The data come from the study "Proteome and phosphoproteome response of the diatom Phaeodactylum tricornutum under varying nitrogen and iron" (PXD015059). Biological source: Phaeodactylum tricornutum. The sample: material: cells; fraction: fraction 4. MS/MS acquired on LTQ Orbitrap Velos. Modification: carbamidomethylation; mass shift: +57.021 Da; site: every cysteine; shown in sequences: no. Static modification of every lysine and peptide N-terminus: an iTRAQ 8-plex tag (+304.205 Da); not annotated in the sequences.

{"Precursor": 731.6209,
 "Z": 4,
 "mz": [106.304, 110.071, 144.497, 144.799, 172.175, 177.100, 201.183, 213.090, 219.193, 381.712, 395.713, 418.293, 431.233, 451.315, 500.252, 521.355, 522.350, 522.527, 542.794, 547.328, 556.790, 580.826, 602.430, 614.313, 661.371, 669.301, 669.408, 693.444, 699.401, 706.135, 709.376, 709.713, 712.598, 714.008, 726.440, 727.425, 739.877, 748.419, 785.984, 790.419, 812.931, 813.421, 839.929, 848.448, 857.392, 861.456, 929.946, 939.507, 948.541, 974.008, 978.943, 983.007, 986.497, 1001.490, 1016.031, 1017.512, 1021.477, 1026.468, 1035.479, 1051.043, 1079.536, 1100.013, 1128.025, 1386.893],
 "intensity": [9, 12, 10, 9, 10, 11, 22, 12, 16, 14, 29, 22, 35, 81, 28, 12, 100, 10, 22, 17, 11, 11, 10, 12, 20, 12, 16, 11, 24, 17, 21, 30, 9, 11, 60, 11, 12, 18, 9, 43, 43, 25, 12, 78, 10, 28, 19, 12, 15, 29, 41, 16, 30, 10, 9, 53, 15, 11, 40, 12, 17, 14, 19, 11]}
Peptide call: IENEASS(ph)LAEERDQLQGFAK, uncertain; IENEAS(ph)SLAEERDQLQGFAK, outside chance
The site of the modification is ambiguous.
Peak assignments (best match): y1 +K = 451.315; y2 +A = 522.350; y3 +F = 669.408; y4 +G = 726.440; y10(2+) = 748.419; y11(2+) +E = 812.931; y12(2+) +A = 848.448; b1 +I = 418.293; b2 +E = 547.328; b3 +N = 661.371; b4 +E = 790.419; b5 +A = 861.456; b12(2+) = 857.392; b14(2+) +DQ = 978.943; b15(2+) +L = 1035.479; b17(2+) +QG = 1128.025; y10-17(2+) = 739.877; y12-17(2+) = 839.929; y14-98(2+) = 939.507; y15-98(2+) = 983.007; b7-98 = 1017.512; b14-98(2+) = 929.946; b15-98(2+) = 986.497; b15-18(2+) = 1026.468; y11(2+) 13C = 813.421